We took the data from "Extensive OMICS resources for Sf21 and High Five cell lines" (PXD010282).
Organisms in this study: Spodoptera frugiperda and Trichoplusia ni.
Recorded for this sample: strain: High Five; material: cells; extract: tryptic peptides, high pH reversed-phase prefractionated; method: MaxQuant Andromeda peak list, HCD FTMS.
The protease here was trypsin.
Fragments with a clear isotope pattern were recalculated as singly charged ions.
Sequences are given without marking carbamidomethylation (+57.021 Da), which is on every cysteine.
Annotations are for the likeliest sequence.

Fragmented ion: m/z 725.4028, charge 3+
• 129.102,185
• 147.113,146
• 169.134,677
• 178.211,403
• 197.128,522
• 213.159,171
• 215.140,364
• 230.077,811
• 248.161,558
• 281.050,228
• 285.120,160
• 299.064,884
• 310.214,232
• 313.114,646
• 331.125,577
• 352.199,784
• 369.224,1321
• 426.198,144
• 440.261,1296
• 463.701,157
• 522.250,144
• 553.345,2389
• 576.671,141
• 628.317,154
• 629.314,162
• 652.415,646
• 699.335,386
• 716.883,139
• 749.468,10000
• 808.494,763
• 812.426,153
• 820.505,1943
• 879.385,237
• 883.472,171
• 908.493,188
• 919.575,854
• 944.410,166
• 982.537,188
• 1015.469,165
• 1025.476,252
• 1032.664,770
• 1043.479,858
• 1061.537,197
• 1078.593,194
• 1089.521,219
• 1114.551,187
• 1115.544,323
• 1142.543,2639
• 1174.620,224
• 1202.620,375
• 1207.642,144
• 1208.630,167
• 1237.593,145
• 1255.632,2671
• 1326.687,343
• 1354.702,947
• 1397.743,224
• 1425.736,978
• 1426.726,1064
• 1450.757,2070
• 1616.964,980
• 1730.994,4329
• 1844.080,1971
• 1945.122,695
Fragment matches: 369.224 -> y3; 440.261 -> y4; 553.345 -> y5; 652.415 -> y6; 749.468 -> y7; 820.505 -> y8; 919.575 -> y9; 1032.664 -> y10; 808.494 -> y16++; 1730.994 -> y17; 1844.080 -> y18; 1945.122 -> y19; 230.077 -> b2; 331.125 -> b3; 944.410 -> b9; 1043.479 -> b10; 522.250 -> b10++; 1142.543 -> b11; 1255.632 -> b12; 628.317 -> b12++; 1354.702 -> b13; 1425.736 -> b14; 352.199 -> y3-NH3; 313.114 -> b3-H2O; 426.198 -> b4-H2O; 463.701 -> b9-H2O++; 1025.476 -> b10-H2O; 1114.551 -> a11; 1397.743 -> a14; 169.134 -> internal PV-CO; 197.128 -> internal PV; 213.159 -> internal VL; 215.140 -> internal TL; 310.214 -> internal PVL
Candidates:
* DNTLDGGDRVVLVAPVLAPPR (confident, 99%)
Modifications: none
Elemental formula: C95H160N28O30
Theoretical neutral mass: 2173.1855 Da
Intensity explained: 79%
Backbone bonds with an ion: 14 of 20
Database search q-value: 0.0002